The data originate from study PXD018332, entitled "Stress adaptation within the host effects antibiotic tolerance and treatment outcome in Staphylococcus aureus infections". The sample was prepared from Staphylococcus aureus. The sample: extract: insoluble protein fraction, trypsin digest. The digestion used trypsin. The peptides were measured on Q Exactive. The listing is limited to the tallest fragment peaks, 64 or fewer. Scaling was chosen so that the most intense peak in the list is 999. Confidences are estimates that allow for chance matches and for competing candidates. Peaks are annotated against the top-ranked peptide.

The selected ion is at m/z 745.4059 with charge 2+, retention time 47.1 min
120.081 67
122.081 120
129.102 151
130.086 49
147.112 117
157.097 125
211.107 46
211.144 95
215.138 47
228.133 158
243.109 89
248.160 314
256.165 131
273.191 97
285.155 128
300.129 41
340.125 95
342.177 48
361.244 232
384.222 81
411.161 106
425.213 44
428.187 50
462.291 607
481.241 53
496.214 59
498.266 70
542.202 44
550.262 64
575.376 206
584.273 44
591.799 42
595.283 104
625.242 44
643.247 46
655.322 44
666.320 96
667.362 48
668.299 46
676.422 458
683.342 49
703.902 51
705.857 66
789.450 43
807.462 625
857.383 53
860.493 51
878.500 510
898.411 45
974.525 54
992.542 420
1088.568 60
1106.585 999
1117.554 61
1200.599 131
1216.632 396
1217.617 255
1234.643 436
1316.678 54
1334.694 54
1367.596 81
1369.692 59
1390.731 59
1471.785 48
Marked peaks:
147.112 y1
248.160 y2
361.244 y3
462.291 y4
575.376 y5
676.422 y6
807.462 y7
878.500 y8
992.542 y9
1106.585 y10
1234.643 y11
667.362 y12^2
1390.731 y13
157.097 b2
256.165 b3
384.222 b4
498.266 b5
683.342 b7
130.086 y1-NH3
789.450 y7-H2O
860.493 y8-H2O
974.525 y9-H2O
1088.568 y10-H2O
1216.632 y11-H2O
1217.617 y11-NH3
1316.678 y12-NH3
481.241 b5-NH3
595.283 b6-NH3
666.320 b7-NH3
898.411 b9-NH3
129.102 a2
215.138 int TI
228.133 int VQ
243.109 int QN
285.155 int GVQ
300.129 int NNA
342.177 int VQN
428.187 int QNNA
Match: VGVQNNAMTITLTK [secure]
PTMs: none | Chemical formula: C63H112N18O21S | Matched intensity: 81% | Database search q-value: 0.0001 | Protein: Transcription-repair-coupling factor (mfd, Q99WA0) | Organism: Staphylococcus aureus | Measured neutral mass: 1488.797 Da